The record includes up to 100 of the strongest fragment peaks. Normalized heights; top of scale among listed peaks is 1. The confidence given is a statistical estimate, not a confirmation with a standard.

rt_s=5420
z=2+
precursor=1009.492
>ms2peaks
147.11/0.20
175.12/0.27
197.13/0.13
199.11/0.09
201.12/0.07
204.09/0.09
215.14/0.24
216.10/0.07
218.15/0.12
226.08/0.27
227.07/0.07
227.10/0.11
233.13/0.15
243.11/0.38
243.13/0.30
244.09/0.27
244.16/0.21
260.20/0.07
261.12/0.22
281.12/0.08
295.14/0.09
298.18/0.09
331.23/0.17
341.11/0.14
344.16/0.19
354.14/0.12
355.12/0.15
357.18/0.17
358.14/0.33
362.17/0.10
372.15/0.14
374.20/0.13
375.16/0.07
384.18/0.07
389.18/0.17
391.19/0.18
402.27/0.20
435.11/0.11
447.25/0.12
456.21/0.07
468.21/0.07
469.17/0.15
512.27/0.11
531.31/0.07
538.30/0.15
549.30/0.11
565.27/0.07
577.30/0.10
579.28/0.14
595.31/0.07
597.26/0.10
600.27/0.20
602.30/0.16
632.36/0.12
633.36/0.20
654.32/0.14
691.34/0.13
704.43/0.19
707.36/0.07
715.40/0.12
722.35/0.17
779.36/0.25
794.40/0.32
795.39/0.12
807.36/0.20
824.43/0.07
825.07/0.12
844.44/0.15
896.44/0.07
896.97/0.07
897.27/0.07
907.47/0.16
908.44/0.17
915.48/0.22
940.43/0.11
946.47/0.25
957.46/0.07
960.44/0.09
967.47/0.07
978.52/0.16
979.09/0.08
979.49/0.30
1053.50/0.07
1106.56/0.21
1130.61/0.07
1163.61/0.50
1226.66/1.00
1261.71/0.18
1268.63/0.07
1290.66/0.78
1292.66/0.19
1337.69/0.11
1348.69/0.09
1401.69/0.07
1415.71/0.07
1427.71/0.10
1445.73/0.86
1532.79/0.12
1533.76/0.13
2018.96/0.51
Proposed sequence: LENQDQPTLAEM[+15.9949]TEAAIK, confident, 99%
PTMs: oxidation on M12
Share of listed intensity explained: 33%
Bond coverage: 13 of 17
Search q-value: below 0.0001
Measured neutral mass: 2016.969 Da
Order taken from the database: L1-E2, P7-L9, E11-M12
Annotated peaks: 147.11 y1 | 215.14 a2 | 243.13 b2 | 260.20 y2 | 331.23 y3 | 354.14 int ENQ-18 | 357.18 b3 | 358.14 int NQD | 372.15 int ENQ | 402.27 y4 | 468.21 b4-17 | 512.27 int PTLAE | 531.31 y5 | 600.27 b5 | 632.36 y6 | 715.40 y7-64 | 807.36 b7-18 | 844.44 y8-64 | 908.44 y8 | 915.48 y9-64 | 979.49 y9 | 1226.66 y12-64 | 1290.66 y12 | 1401.69 y13-17 | 1533.76 y14

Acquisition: The analysed material came from Schistosoma mansoni. The sample: material: male posterior third (back end); time: adult, 45 days after mouse infection; sex: male. Digest: trypsin.